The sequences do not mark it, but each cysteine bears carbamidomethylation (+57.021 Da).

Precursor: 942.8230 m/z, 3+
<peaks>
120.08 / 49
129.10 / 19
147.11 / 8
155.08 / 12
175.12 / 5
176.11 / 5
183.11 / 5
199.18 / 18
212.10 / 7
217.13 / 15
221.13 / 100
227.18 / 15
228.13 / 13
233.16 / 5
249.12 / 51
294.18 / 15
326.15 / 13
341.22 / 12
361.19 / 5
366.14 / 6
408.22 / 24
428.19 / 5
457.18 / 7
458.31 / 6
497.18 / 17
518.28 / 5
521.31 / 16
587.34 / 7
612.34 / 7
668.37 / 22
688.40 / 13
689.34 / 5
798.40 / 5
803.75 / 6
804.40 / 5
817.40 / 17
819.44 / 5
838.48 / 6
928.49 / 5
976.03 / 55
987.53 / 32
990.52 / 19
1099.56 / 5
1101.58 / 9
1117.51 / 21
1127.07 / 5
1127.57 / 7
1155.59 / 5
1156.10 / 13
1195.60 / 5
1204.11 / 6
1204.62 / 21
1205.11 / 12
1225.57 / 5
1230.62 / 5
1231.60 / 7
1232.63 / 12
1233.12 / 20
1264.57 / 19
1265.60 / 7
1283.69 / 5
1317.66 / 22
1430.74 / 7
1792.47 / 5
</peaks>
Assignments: 120.08 -> Imm-F, 129.10 -> y1-H2O, 147.11 -> y1, 155.08 -> int(GP), 212.10 -> int(GPG), 221.13 -> a2, 228.13 -> int(LN), 249.12 -> b2, 294.18 -> y2, 326.15 -> int(PGGN), 408.22 -> y3, 457.18 -> int(PGGNM), 521.31 -> y4, 668.37 -> y5, 838.48 -> y7, 976.03 -> y17²⁺, 1127.07 -> y20²⁺, 1127.57 -> y20²⁺+i, 1155.59 -> y21²⁺, 1195.60 -> y22-NH3²⁺, 1204.11 -> y22²⁺, 1204.62 -> y22²⁺+i, 1232.63 -> y23²⁺, 1233.12 -> y23²⁺+i
Proposed peptide: TFIGPGGNMPGYLRPETAQGIFLNFK isolated at M+1
Estimated confidence: 90%
PTMs: none
Theoretical neutral mass: 2824.4371 Da
Cleavages seen: 12 of 25
Species: Homo sapiens
Observed mass: 2825.447 Da (M+1 peak)
Residues the ladder does not order: T1-F2, G7-M9, P10-Q19, G20-I21

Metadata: Sample from Homo sapiens. Enzyme: trypsin. Which fragmentation method? HCD.